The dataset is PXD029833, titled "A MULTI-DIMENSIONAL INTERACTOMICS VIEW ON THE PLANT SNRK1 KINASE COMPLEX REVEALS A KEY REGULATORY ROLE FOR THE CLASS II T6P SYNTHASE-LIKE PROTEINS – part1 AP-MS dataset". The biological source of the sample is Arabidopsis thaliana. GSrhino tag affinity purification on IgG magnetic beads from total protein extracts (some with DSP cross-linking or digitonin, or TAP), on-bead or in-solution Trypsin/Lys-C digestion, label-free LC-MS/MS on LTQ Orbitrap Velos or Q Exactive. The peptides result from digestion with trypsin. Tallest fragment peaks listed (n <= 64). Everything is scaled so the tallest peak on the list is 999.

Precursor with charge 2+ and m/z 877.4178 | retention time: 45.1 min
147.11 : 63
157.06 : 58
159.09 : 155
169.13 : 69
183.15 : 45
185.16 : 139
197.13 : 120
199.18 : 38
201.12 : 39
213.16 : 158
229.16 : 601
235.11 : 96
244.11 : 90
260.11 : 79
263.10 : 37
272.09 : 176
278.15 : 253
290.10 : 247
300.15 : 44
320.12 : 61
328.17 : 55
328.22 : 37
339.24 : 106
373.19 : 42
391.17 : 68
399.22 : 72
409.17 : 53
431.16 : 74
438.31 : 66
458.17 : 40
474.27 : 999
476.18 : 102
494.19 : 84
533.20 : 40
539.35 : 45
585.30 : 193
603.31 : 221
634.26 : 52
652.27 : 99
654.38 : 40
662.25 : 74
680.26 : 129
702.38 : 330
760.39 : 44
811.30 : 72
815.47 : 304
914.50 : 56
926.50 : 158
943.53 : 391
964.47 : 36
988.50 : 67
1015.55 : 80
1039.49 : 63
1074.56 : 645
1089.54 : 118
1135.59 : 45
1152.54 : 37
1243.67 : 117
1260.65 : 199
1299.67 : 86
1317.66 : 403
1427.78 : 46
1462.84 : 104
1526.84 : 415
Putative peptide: SSDFGWMQIVEPVMK
Estimated probability: 99%
Modified residues: none
Calculated monoisotopic mass: 1752.8215 Da
Precursor error: -0.3 ppm
Cleavages seen: 11 of 14
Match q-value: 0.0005
Protein's organism: Arabidopsis thaliana
Precursor neutral mass: 1752.821 Da
Annotated peaks: 147.11 y1 | 157.06 b2-H2O | 159.09 imm(W) | 169.13 internal PV-CO | 185.16 internal IV-CO | 197.13 internal PV | 213.16 internal IV | 235.11 internal DF-CO | 244.11 internal GW | 260.11 internal MQ | 263.10 internal DF | 272.09 b3-H2O | 278.15 y2 | 290.10 b3 | 320.12 internal DFG | 328.17 internal PVM | 373.19 internal MQI | 391.17 internal FGW | 474.27 y4 | 476.18 b5-H2O | 494.19 b5 | 585.30 y5-H2O | 603.31 y5 | 652.27 a6 | 662.25 b6-H2O | 680.26 b6 | 702.38 y6 | 811.30 b7 | 815.47 y7 | 926.50 y8-NH3 | 943.53 y8 | 1074.56 y9 | 1260.65 y10 | 1317.66 y11